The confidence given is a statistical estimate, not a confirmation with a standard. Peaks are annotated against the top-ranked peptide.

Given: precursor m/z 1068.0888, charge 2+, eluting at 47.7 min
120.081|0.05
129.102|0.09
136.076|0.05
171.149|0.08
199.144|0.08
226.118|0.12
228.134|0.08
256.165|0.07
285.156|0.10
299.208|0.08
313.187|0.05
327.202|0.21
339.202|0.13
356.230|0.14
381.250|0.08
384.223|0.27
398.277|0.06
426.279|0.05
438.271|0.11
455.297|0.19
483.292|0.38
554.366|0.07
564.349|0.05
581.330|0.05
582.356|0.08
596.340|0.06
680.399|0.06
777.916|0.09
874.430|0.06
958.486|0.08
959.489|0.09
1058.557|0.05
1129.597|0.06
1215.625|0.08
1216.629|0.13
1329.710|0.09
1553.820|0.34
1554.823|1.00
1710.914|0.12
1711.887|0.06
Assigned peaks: 581.330: y5; 680.399: y6; 958.486: y8; 1215.625: y11; 1553.820: y14; 199.144: b2; 327.202: b4; 483.292: b6; 582.356: b7; 129.102: y1-H2O; 564.349: b7-H2O; 171.149: a2; 299.208: a4; 455.297: a6; 554.366: a7; 226.118: internal PQ; 228.134: internal VAG; 256.165: internal VGV; 285.156: internal AGVG; 313.187: internal GVGV; 339.202: internal PQL; 438.271: internal VPQL; 596.340: internal PQLSAV; 136.076: imm Y; 959.489: y8 iso1
Top candidate: VVAGVGVPQLSAVYDVYSALK
Reliability: highly likely
Competing matches: none
PTMs: none
Formula: C99H159N23O29
Calculated mass: 2134.1674 Da
Precursor error: -2.0 ppm
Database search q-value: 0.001
Measured neutral mass: 2134.163 Da
Residues the ladder does not order: A3-G4, V5-G6, P8-L10, S11-V13, Y14-D15, Y17-K21

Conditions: The protease used was trypsin. Instrument: Q Exactive HF, HCD.